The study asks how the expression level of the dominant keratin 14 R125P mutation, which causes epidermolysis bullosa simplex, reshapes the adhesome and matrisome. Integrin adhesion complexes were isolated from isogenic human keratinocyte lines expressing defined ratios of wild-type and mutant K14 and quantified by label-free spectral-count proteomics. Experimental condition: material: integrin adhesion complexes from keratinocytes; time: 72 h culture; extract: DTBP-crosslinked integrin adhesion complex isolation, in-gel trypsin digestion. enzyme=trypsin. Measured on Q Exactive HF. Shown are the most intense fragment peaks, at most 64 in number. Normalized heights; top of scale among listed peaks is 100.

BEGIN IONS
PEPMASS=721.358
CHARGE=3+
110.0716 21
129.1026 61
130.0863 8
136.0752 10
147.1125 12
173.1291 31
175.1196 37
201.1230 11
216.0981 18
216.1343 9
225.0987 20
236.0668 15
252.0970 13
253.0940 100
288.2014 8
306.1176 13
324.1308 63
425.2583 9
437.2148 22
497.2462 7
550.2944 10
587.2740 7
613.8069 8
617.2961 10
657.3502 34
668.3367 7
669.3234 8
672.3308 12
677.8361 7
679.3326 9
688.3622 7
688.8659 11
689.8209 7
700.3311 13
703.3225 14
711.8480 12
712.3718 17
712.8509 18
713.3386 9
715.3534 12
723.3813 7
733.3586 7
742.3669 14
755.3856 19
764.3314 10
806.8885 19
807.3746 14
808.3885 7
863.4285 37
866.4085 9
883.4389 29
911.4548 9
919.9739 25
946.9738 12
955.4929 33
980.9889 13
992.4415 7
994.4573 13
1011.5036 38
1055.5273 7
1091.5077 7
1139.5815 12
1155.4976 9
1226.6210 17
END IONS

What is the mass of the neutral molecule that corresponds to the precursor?
2161.052 Da, obtained as 3 × (m/z − 1.00728).

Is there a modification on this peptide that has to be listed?
No.

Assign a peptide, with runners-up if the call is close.
DHALLEEQSKQQSNEHLR, very strong, 99%

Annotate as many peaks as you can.
175.1196 → y1
288.2014 → y2
425.2583 → y3
668.3367 → y5
755.3856 → y6
883.4389 → y7
1011.5036 → y8
1139.5815 → y9
1226.6210 → y10
613.8069 → y10(2+)
677.8361 → y11(2+)
742.3669 → y12(2+)
806.8885 → y13(2+)
863.4285 → y14(2+)
919.9739 → y15(2+)
955.4929 → y16(2+)
253.0940 → b2
324.1308 → b3
437.2148 → b4
550.2944 → b5
679.3326 → b6
808.3885 → b7
994.4573 → b17(2+)
866.4085 → y7-NH3
497.2462 → y8-H2O(2+)
669.3234 → y11-NH3(2+)
733.3586 → y12-H2O(2+)
911.4548 → y15-NH3(2+)
946.9738 → y16-NH3(2+)
306.1176 → b3-H2O
225.0987 → a2
715.3534 → precursor-H2O(3+)
216.0981 → QS internal
216.1343 → SK internal
110.0716 → Imm-H

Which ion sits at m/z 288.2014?
m/z 288.2014 is assigned as y2, that is, the last 2 residues (LR), charge 1+.

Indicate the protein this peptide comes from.
Alpha-actinin-4 (ACTN4, O43707), residues 634 to 651.

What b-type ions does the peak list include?
b2, b3, b4, b5, b6, b7 and b17.

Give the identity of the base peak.
m/z 253.0940 is assigned as b2, that is, the first 2 residues (DH), charge 1+.